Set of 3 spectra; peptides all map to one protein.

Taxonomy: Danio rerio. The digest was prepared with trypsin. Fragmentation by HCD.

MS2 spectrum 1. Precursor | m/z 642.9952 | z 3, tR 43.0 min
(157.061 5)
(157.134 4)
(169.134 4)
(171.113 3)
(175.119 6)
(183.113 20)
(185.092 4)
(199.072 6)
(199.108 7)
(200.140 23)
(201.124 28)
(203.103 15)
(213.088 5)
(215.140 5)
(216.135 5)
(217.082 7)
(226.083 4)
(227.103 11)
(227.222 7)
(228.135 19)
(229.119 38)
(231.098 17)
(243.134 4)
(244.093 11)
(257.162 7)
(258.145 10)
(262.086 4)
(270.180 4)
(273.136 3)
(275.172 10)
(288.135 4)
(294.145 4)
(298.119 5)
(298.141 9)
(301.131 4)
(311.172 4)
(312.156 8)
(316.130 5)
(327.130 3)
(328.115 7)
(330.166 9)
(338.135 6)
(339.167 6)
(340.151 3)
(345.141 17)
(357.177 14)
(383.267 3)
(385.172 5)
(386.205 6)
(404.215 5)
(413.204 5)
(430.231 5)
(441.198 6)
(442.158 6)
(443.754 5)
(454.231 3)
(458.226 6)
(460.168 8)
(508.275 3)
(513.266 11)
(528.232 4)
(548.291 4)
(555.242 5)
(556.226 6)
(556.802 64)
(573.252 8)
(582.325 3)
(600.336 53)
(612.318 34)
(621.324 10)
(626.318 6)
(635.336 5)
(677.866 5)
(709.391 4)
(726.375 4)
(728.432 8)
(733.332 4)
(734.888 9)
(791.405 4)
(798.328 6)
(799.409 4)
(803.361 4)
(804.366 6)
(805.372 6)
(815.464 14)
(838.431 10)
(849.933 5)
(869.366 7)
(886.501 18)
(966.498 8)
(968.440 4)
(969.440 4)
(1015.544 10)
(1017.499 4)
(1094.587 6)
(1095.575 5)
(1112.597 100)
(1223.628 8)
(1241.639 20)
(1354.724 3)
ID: LDTENIEPEASKPVEQK (confidence 99%)
Peak assignments: 1112.597: y10, 556.802: y10++, 600.336: y5, 229.119: b2, 612.318: y11-H2O++, 201.124: a2, 200.140: NI-CO internal, 1241.639: y11, 228.135: NI internal, 886.501: y8, 231.098: TE internal, 345.141: TEN internal, 203.103: TE-CO internal, 815.464: y7, 357.177: ENI internal, 244.093: EN internal, 227.103: EP internal, 513.266: PEASK internal, 621.324: y11++, 275.172: y2, 1015.544: y9, 258.145: y2-NH3, 734.888: y13++, 330.166: b3, 298.141: PEA internal, 573.252: b5, 728.432: y6, 312.156: b3-H2O, 460.168: DTEN internal, 1223.628: y11-H2O, 217.082: DT internal, 199.108: EP-CO internal, 257.162: y2-H2O, 556.226: b5-NH3, 339.167: ENI-H2O internal, 441.198: b4-H2O, 386.205: y3-H2O, 1094.587: y10-H2O, 458.226: TENI internal, 199.072: DT-H2O internal, 1095.575: y10-NH3, 677.866: y12++, 555.242: b5-H2O, 385.172: PEAS internal, 213.088: TE-H2O internal, 443.754: y8++, 216.135: SK internal, 849.933: y15++, 215.140: IE-CO internal, 404.215: y3, 226.083: EN-H2O internal, 548.291: y10-NH3++, 243.134: IE internal, 799.409: y14++, 726.375: y13-NH3++, 1354.724: y12, 454.231: NIEP internal, 582.325: y5-H2O, 508.275: y9++, 327.130: TEN-H2O internal

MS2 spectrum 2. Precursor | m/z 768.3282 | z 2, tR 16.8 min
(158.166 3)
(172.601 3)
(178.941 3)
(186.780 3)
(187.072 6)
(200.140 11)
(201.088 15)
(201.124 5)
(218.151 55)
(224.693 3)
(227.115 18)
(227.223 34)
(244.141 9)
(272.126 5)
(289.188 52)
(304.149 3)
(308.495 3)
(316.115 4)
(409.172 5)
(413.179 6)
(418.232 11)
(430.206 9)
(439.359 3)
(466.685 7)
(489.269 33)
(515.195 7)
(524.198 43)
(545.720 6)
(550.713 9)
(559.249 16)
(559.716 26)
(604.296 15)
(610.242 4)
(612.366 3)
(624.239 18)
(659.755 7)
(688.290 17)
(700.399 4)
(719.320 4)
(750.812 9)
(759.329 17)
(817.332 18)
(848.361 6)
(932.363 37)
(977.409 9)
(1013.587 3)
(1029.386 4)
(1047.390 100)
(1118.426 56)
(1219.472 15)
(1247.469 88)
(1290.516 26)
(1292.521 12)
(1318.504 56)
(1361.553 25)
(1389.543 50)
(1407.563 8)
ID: SRGEEEEDDAEAAK (confidence 99%)
Peak assignments: 1047.390: b9, 1247.469: b11, 1318.504: b12, 1118.426: b10, 218.151: y2, 289.188: y3, 1389.543: b13, 524.198: b9++, 932.363: b8, 489.269: y5, 1290.516: a12, 559.716: b10++, 1361.553: a13, 624.239: b11++, 817.332: b7, 227.115: b2-NH3, 688.290: b6, 759.329: prec-H2O++, 559.249: b5, 604.296: y6, 1219.472: a11, 201.088: AE internal, 1292.521: y12, 200.140: y2-H2O, 418.232: y4, 550.713: b10-H2O++, 244.141: b2, 430.206: b4, 977.409: y9, 466.685: b8++, 515.195: b9-H2O++, 659.755: b12++, 187.072: GE internal, 848.361: y8, 413.179: b4-NH3, 272.126: AEA internal, 409.172: b7++, 201.124: y2-NH3, 1029.386: b9-H2O, 719.320: y7, 316.115: GEE internal

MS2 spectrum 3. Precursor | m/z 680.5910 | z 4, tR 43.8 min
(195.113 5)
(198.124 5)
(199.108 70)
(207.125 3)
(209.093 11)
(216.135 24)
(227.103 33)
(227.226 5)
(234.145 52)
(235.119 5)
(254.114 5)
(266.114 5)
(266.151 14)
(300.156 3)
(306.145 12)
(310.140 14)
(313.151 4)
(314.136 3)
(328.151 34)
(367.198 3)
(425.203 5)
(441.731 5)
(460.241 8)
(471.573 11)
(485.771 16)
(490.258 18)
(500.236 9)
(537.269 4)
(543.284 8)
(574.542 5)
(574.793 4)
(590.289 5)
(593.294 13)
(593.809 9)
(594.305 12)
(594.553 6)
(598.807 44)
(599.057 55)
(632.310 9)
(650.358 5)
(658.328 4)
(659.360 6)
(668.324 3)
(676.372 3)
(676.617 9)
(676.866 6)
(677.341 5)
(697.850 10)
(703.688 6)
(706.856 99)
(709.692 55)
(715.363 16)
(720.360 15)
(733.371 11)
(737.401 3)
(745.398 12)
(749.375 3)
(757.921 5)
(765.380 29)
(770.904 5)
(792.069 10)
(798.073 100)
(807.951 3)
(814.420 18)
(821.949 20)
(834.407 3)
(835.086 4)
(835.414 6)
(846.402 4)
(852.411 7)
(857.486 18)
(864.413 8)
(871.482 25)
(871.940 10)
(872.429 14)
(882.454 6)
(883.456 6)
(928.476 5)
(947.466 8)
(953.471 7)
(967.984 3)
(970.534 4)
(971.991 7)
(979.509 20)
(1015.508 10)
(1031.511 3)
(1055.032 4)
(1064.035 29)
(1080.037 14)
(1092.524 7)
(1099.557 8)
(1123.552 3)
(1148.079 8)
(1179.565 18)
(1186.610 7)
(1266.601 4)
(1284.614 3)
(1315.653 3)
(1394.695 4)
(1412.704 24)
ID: TPEPPAPSSIDSKPESEVRPASPESK (confidence 99%)
Peak assignments: 798.073: y23+++, 706.856: y13++, 199.108: b2, 709.692: y20+++, 599.057: y23++++ isotope, 234.145: y2, 598.807: y23++++, 328.151: b3, 227.103: PE internal, 1064.035: y20++, 216.135: y2-H2O, 1412.704: y13, 1179.565: b12, 814.420: y15++, 715.363: y7, 485.771: y9++, 266.151: PPA internal, 310.140: b3-H2O, 593.294: b6, 594.305: y11++ isotope, 209.093: PE-H2O internal, 471.573: y13+++, 733.371: y21+++, 697.850: y13-H2O++, 871.940: y16++, 1015.508: y19++, 500.236: PSSID internal, 593.809: y11++, 460.241: y4, 543.284: y15+++, 1148.079: y22++, 864.413: b9, 1186.610: y11, 971.991: y18++, 1092.524: b11, 425.203: b4, 677.341: y19+++, 928.476: y17++, 195.113: PP internal, 770.904: y14++, 658.328: y12++, 970.534: y9, 537.269: PPAPSS internal, 846.402: b9-H2O, 1055.032: y20-H2O++, 1394.695: y13-H2O, 1315.653: y12, 300.156: a3, 367.198: y10+++, 314.136: PES internal

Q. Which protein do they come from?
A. Eukaryotic translation initiation factor 4 gamma 1a isoform X1 (eif4g1a, A0A8M3B020).